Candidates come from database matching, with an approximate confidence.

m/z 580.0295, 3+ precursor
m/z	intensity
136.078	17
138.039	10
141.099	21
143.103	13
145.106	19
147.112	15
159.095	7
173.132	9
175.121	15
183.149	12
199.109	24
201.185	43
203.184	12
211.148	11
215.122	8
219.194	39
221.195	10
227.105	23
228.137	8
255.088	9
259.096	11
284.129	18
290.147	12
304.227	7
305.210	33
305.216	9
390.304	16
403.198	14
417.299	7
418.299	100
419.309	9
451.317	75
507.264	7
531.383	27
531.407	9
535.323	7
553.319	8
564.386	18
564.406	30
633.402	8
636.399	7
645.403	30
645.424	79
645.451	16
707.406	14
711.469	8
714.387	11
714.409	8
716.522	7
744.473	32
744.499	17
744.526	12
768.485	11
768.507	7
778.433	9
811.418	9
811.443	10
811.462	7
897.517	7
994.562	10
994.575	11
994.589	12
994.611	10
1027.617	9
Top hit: [iTRAQ8plex]-ILNVPEGFLK[iTRAQ8plex]
Confidence: 99%
Mods: an iTRAQ 8-plex tag on the N-terminus and an iTRAQ 8-plex tag on K10
Chemical formula: C68[13C]14H136N18[15N]2O20
Error: +1.0 ppm
Explained intensity: 36%
Cleavages seen: 8 of 9
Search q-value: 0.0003
Labelled peaks:
tag ion: 305.22
a1: 390.30
b1: 418.30
y1: 451.32
b2: 531.38
y2: 564.41
b3: 645.42
y3: 711.47
b4: 744.50
y4: 768.49
y6: 994.59
b7: 1027.62

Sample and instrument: Organism of origin: Arachis hypogaea. Experimental condition: run type: fraction series; material: shell; extract: high-pH reversed-phase peptide fraction; itraq channels: mixed treatment conditions. Protease: trypsin. The measurements were made on TripleTOF 5600.